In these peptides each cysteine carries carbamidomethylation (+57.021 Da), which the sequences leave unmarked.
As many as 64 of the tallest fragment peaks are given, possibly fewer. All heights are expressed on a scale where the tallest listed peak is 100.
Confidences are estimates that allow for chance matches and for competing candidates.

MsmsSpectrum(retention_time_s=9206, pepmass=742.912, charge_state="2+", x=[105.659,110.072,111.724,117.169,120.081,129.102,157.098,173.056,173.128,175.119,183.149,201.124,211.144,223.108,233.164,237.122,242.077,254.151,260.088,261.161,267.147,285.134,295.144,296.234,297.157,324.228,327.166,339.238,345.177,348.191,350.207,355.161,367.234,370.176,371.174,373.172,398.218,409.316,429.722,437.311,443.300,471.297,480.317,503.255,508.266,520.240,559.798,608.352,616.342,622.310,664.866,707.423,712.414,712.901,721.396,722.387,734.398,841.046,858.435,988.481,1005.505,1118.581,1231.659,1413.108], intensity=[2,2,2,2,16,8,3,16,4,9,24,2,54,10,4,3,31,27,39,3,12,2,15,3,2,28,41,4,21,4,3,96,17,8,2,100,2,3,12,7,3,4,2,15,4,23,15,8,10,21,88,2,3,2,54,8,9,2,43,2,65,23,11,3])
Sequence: [Carbamyl]-LPLIFHVNWFR, moderate
What each peak is:
ion	m/z
y1	175.119
y3	508.266
y4	622.310
y6	858.435
y6++	429.722
y7	1005.505
y7++	503.255
y8	1118.581
y8++	559.798
y9++	616.342
y10++	664.866
b1	157.098
b2	254.151
b3	367.234
b4	480.317
y7-NH3	988.481
a1	129.102
a3	339.238
parent-NH3++	734.398
internal-PLI	324.228
internal-IFH	398.218
internal-PLIF	471.297
internal-PLIFH	608.352
internal-PLIFHV	707.423
imm(H)	110.072
imm(F)	120.081

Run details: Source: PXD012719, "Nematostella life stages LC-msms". Organism of origin: Nematostella vectensis. For digestion, trypsin was used. Fragmentation: HCD; instrument: Q Exactive.